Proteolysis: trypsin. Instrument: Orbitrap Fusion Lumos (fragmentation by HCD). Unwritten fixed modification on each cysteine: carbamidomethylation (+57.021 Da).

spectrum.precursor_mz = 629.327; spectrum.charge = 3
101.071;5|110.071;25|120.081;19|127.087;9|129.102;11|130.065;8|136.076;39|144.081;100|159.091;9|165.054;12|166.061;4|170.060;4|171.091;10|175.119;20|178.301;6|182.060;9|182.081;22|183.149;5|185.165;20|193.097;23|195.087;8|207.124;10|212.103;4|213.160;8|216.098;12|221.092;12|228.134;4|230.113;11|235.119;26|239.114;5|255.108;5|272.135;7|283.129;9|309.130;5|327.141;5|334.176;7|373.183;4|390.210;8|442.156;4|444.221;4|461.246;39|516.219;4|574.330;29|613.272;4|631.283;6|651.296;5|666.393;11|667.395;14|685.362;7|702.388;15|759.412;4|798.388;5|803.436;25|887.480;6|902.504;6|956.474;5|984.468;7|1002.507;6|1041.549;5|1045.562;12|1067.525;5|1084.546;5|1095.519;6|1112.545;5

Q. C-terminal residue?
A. The residue is arginine (R).

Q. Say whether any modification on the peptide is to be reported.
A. Negative.

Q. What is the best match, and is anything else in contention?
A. GYLVGHNGWVTQIATNR (0.99)

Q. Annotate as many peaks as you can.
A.
ion	m/z
y1	175.119
y3	390.210
y4	461.246
y5	574.330
y6	702.388
y7	803.436
y8	902.504
b2	221.092
b3	334.176
b8	798.388
b9	984.468
y2-NH3	272.135
y3-NH3	373.183
y4-NH3	444.221
y6-NH3	685.362
a2	193.097
a9	956.474
internal GHN	309.130
Q immonium	101.071
H immonium	110.071
Y immonium	136.076
W immonium	159.091

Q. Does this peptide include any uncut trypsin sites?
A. Zero.